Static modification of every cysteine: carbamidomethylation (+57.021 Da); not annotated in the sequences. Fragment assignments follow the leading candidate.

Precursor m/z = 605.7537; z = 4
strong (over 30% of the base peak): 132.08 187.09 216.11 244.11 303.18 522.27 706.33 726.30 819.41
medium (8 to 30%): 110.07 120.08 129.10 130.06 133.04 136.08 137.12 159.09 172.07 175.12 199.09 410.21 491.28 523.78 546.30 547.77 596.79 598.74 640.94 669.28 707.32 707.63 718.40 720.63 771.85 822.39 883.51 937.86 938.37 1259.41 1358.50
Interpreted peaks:
303.18	y2
216.11	a2
244.11	b2
706.33	y5
726.30	y19(3+)
819.41	y6
669.28	y17(3+)
133.04	immonium C(cam)
938.37	b17(2+) M+1
159.09	immonium W
937.86	b17(2+)
172.07	int. GN
410.21	y6(2+)
546.30	y4
822.39	y14(2+)
110.07	immonium H
175.12	y1
771.85	y13(2+)
523.78	y9(2+)
Sequence: GWGNSDCTHDEDAGVICKDQR (confidence 0.99)
Calculated mass: 2418.9917 Da
Cleavages seen: 10 of 20
Taxon: Homo sapiens
Observed mass: 2418.986 Da

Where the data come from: The sample was taken from Homo sapiens. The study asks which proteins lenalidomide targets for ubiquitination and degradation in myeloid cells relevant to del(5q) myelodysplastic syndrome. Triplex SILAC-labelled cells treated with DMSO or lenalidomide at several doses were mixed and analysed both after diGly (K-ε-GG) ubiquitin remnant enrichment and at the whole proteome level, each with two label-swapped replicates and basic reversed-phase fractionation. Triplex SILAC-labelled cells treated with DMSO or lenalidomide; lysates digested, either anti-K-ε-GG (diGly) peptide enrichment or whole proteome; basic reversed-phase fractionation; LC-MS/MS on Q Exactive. Conditions of this sample: extract: whole proteome; method: triplex SILAC (light/medium/heavy), basic reversed-phase fractionation, Q Exactive; silac mix: light lenalidomide 1 uM, medium lenalidomide 10 uM, heavy DMSO; fraction: 10. The digest was prepared with trypsin. Fragment ions were generated by HCD.